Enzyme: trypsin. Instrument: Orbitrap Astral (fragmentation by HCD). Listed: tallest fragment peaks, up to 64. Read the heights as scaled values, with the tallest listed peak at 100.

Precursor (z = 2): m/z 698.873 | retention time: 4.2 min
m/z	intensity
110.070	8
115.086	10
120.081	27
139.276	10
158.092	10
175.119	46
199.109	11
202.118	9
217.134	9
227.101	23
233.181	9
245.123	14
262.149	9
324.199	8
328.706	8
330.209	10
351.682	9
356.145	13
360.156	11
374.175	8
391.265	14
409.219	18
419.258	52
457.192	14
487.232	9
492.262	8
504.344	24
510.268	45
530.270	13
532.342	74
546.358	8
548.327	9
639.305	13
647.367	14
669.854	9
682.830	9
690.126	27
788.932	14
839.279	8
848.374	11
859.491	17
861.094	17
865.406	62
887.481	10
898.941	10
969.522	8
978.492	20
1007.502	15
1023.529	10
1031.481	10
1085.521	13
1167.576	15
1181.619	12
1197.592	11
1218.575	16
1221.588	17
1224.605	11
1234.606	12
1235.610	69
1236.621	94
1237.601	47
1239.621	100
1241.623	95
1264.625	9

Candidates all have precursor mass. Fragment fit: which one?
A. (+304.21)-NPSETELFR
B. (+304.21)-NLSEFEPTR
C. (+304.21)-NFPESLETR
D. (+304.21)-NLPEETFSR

(+304.21)-NLPEETFSR, labeled D. Match counts for b and y ions: 3 for A, 5 for B, 3 for C and 10 for D.

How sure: very strong, 99%
Identified fragments: 175.119 [y1] | 262.149 [y2] | 409.219 [y3] | 510.268 [y4] | 639.305 [y5] | 865.406 [y7] | 978.492 [y8] | 419.258 [b1] | 532.342 [b2] | 887.481 [b5] | 158.092 [y1-NH3] | 245.123 [y2-NH3] | 492.262 [y4-H2O] | 848.374 [y7-NH3] | 391.265 [a1] | 504.344 [a2] | 356.145 [int. PEE] | 457.192 [int. PEET] | 120.081 [F immonium]